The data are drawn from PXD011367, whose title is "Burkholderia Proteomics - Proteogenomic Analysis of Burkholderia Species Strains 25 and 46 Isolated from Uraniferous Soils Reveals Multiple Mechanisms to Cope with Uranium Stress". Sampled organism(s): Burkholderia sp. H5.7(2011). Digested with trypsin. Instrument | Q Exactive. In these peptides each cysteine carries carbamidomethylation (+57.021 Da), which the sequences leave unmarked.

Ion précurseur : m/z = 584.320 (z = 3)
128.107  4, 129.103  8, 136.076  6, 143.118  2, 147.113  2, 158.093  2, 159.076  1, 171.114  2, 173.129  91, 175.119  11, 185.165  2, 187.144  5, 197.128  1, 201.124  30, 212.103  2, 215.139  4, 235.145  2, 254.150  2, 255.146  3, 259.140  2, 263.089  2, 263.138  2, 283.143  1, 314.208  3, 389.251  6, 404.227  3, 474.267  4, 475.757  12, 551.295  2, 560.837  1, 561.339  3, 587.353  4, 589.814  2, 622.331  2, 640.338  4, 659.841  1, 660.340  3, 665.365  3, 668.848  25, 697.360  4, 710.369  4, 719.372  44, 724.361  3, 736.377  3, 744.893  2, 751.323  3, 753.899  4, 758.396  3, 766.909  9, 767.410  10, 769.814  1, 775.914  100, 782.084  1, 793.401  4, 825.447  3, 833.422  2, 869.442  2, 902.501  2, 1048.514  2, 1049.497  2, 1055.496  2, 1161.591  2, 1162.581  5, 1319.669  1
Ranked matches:
  TVLTGTLDREFELTR (prob. 99%)
Elemental formula: C76H127N21O26; Share of listed intensity explained: 79%; Backbone bonds with an ion: 10 of 14; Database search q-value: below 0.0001; Neutral mass: 1749.938 Da; Stretches of unproven order: L7-D8, R9-E10, F11-E12, L13-T14
Ions assigned:
158.093: y1-NH3
159.076: int TG
173.129: a2
175.119: y1
187.144: int LT-CO
197.128: int LT-H2O
201.124: b2
215.139: int LT
259.140: y2-NH3
314.208: b3
389.251: y3
475.757: y7²⁺
589.814: y9²⁺
640.338: y10²⁺
659.841: y11-H2O²⁺
660.340: y11-NH3²⁺
665.365: y5
668.848: y11²⁺
710.369: y12-H2O²⁺
719.372: y12²⁺
766.909: y13-H2O²⁺
767.410: y13-H2O²⁺ M+1
775.914: y13²⁺
825.447: y14²⁺
1048.514: y8-NH3
1161.591: y9-NH3
1319.669: y11-NH3
Probably co-isolated: SKDDTGFVDSLLAQQK, 3+, precursor 584.63. Ions: y1 147.113, y4 474.267, y5 587.353, b7 751.323, y8 902.501